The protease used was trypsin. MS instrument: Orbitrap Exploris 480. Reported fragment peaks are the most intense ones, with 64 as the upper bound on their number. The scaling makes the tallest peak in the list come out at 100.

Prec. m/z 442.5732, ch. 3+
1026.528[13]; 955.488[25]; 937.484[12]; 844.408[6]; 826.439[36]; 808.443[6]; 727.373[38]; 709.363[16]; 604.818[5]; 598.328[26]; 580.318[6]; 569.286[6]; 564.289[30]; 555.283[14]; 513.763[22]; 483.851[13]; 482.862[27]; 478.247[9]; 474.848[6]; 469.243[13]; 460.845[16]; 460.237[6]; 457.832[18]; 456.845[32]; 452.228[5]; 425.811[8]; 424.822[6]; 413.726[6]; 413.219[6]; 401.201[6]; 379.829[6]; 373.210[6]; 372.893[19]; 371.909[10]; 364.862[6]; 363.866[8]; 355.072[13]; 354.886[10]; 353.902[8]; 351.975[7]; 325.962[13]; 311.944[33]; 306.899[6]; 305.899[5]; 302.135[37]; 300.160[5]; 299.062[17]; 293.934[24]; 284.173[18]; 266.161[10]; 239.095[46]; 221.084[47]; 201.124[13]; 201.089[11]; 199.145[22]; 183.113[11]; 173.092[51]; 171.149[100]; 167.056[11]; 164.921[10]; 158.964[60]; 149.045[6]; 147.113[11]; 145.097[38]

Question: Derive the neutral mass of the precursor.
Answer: 1324.698 Da, found by subtracting 1.00728 from the m/z and multiplying the difference by 3.

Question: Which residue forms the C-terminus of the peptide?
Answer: K, lysine.

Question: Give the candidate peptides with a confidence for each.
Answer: {"VVTAEVEGKEHK": "99%"}

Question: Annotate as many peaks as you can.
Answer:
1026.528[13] y9; 955.488[25] y8; 937.484[12] y8-H2O; 844.408[6] unknown; 826.439[36] y7; 808.443[6] y7-H2O; 727.373[38] y6; 709.363[16] y6-H2O; 604.818[5] y11-H2O²⁺; 598.328[26] y5; 580.318[6] y5-H2O; 569.286[6] unknown; 564.289[30] y10²⁺; 555.283[14] y10-H2O²⁺; 513.763[22] y9²⁺; 483.851[13] unknown; 482.862[27] unknown; 478.247[9] y8²⁺; 474.848[6] unknown; 469.243[13] y8-H2O²⁺; 460.845[16] unknown; 460.237[6] unknown; 457.832[18] unknown; 456.845[32] unknown; 452.228[5] internal GKEH; 425.811[8] unknown; 424.822[6] unknown; 413.726[6] y7²⁺; 413.219[6] y3; 401.201[6] internal VTAE; 379.829[6] unknown; 373.210[6] unknown; 372.893[19] unknown; 371.909[10] unknown; 364.862[6] unknown; 363.866[8] unknown; 355.072[13] unknown; 354.886[10] unknown; 353.902[8] unknown; 351.975[7] unknown; 325.962[13] unknown; 311.944[33] unknown; 306.899[6] unknown; 305.899[5] unknown; 302.135[37] internal TAE; 300.160[5] unknown; 299.062[17] unknown; 293.934[24] unknown; 284.173[18] y2; 266.161[10] y2-H2O; 239.095[46] unknown; 221.084[47] unknown; 201.124[13] unknown; 201.089[11] unknown; 199.145[22] b2; 183.113[11] unknown; 173.092[51] unknown; 171.149[100] a2; 167.056[11] unknown; 164.921[10] unknown; 158.964[60] unknown; 149.045[6] unknown; 147.113[11] y1; 145.097[38] unknown

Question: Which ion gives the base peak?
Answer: The identity of the m/z 171.149 peak is a2: the first 2 residues (VV), charge 1+, minus CO.

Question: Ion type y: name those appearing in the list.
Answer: y1, y2, y3, y5, y6, y7, y8, y9 and y10.